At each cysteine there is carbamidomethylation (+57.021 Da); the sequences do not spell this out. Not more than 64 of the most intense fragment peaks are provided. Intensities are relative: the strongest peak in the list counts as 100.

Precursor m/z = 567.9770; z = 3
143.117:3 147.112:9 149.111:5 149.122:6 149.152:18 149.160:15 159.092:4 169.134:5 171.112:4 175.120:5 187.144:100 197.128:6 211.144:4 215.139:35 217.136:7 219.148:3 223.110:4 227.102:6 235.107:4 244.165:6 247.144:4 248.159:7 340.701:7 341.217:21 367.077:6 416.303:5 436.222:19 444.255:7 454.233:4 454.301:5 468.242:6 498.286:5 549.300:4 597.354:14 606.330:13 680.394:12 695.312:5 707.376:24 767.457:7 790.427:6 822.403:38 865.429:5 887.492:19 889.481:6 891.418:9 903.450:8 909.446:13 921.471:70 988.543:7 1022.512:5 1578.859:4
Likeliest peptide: YYRPDLTIPEIPPK
Confidence in the match: strong, 90%
Chemical formula: C81H124N18O22
Mass error: -2.7 ppm
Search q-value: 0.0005
Protein match: Ubiquinol-cytochrome c reductase complex assembly factor 6 (UQCC6, Q69YU5)
Residues: 31-44
Species: Homo sapiens
Explained peaks: y3 = 341.217, b7 = 909.446, y6 = 680.394, y1 = 147.112, y6(2+) = 340.701, y2 = 244.165, b5 = 695.312, y4 = 454.301, y3(2+) = 171.112

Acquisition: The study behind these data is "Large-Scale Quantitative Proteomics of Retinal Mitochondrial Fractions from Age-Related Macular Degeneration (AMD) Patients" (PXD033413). The sample is from Homo sapiens. Experimental condition: material: retinal pigment epithelium, organelle-enriched fraction; clinical group: early AMD (Minnesota Grading System stage 2). Digestion was done with trypsin. Which instrument? Orbitrap Fusion Lumos.